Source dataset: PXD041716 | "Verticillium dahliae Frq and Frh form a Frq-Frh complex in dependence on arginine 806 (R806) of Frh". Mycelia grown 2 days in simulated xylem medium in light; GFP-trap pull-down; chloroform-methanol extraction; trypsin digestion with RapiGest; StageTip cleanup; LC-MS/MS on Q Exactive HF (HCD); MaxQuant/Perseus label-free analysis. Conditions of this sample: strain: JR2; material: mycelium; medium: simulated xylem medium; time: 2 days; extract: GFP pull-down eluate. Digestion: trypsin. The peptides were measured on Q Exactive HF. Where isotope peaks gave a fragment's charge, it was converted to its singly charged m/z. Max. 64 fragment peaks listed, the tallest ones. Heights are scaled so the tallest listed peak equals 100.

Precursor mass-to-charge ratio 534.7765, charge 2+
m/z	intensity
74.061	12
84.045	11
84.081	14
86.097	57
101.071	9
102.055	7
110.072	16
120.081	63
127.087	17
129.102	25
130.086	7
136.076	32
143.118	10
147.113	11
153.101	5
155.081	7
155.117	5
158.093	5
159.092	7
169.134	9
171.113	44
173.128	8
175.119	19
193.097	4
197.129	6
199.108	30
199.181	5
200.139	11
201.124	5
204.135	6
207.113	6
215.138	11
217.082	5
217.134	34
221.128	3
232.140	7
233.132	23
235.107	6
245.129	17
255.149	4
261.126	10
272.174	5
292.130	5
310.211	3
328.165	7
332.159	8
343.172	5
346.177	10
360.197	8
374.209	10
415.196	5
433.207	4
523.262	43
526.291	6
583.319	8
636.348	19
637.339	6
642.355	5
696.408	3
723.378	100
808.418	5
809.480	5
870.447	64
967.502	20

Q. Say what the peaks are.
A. y1 = 175.119, y2 = 232.140, y3 = 360.197, y4 = 523.262, y5 = 636.348, y6 = 723.378, y7 = 870.447, y8 = 967.502, b2 = 199.108, b3 = 346.177, b4 = 433.207, y1-17 = 158.093, y3-17 = 343.172, b3-18 = 328.165, b4-18 = 415.196, a1 = 74.061, a2 = 171.113, int. SI-28 = 173.128, int. SI = 201.124, int. FS-28 = 207.113, int. PF-28 = 217.134, int. FS = 235.107, int. PF = 245.129, int. YQ = 292.130, int. PFS = 332.159, Q-17 immonium = 84.045, L/I immonium = 86.097, Q immonium = 101.071, F immonium = 120.081, Y immonium = 136.076

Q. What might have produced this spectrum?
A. TPFSIYQGR (99%)

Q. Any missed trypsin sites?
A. No missed cleavages.

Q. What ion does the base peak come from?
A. The signal at m/z 723.378 is annotated y6: the last 6 residues (SIYQGR), charge 1+.

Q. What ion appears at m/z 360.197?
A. At m/z 360.197: y3, corresponding to the last 3 residues (QGR), charge 1+.